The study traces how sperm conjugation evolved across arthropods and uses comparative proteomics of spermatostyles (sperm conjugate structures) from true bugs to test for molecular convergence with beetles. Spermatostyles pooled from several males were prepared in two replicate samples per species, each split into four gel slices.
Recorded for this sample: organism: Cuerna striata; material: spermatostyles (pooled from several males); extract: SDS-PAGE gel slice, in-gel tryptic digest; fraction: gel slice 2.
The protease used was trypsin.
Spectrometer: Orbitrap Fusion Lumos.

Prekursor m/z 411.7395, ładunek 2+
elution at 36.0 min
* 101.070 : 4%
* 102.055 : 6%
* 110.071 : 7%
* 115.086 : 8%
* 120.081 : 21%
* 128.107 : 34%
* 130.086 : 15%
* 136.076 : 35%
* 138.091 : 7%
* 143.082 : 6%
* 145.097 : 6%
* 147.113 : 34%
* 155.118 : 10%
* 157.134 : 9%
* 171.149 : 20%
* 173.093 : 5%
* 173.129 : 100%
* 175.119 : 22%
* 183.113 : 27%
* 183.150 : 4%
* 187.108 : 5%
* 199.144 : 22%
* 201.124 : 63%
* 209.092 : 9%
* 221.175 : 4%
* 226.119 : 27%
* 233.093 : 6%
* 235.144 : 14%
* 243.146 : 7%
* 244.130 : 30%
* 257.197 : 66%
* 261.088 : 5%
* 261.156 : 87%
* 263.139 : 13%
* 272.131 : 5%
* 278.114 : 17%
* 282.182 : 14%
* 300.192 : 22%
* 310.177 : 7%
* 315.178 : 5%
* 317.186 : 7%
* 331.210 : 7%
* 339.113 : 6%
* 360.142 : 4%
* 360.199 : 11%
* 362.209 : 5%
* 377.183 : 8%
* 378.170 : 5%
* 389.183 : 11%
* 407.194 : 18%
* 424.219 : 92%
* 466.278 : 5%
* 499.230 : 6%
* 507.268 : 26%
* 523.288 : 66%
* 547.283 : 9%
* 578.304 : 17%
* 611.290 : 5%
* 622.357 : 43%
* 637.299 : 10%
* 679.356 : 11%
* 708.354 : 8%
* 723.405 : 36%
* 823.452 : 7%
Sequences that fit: {"VTVVYNK": "confident, 99%"}
Modified residues: none; Formula: C38H63N9O11; Calculated monoisotopic mass: 821.4647 Da; Precursor error: -0.3 ppm; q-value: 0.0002; Source protein: Isopropylmalate dehydrogenase-like domain-containing protein (g.25618, A0A1B6FWL3); Position in protein: 15-21; Residues the ladder does not order: none
Peak annotations: 130.086 = y1-17 | 136.076 = imm. Y | 147.113 = y1 | 171.149 = VV-28 internal | 173.129 = a2 | 183.113 = b2-18 | 199.144 = VV internal | 201.124 = b2 | 235.144 = VY-28 internal | 243.146 = y2-18 | 244.130 = y2-17 | 261.156 = y2 | 263.139 = VY internal | 278.114 = YN internal | 282.182 = b3-18 | 300.192 = b3 | 362.209 = y6^2 | 377.183 = VYN internal | 407.194 = y3-17 | 424.219 = y3 | 523.288 = y4 | 622.357 = y5 | 723.405 = y6